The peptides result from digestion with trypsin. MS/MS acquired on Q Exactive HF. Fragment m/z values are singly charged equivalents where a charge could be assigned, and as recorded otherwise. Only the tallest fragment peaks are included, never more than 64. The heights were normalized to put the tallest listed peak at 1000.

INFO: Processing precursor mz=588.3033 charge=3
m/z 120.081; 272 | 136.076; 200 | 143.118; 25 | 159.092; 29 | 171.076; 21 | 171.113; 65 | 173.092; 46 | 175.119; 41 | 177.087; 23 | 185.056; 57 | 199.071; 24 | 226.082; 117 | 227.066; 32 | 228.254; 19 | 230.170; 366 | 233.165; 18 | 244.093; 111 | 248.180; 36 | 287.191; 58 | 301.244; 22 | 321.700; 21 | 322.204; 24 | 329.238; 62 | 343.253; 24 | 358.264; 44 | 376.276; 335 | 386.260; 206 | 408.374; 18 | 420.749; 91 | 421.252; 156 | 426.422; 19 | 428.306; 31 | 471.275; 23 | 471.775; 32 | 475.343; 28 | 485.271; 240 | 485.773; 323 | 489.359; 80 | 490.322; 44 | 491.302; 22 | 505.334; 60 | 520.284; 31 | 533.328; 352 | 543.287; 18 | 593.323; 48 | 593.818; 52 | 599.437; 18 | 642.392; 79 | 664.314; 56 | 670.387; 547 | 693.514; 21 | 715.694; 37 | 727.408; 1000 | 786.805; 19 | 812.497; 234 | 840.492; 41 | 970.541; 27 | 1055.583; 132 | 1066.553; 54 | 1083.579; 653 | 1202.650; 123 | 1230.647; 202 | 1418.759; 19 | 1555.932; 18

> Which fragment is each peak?
120.081	imm F
143.118	int GL-CO
171.113	int GL
177.087	y2
226.082	int EN-H2O
230.170	intact tag
244.093	int EN
287.191	b1
358.264	a2
386.260	b2
420.749	b6^2
485.271	b7^2
505.334	a3
533.328	b3
642.392	a4
670.387	b4
727.408	b5
812.497	a6
840.492	b6
1055.583	a8
1066.553	b8-NH3
1083.579	b8
1202.650	a9
1230.647	b9

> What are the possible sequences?
(+229.16)-GVFHGLENFINEAS
Estimated confidence: 0.90

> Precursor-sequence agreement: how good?
Calc. m/z 588.3036, error -0.5 ppm.

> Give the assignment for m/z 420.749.
The signal at m/z 420.749 corresponds to b6^2, namely the first 6 residues (GVFHGL), charge 2+.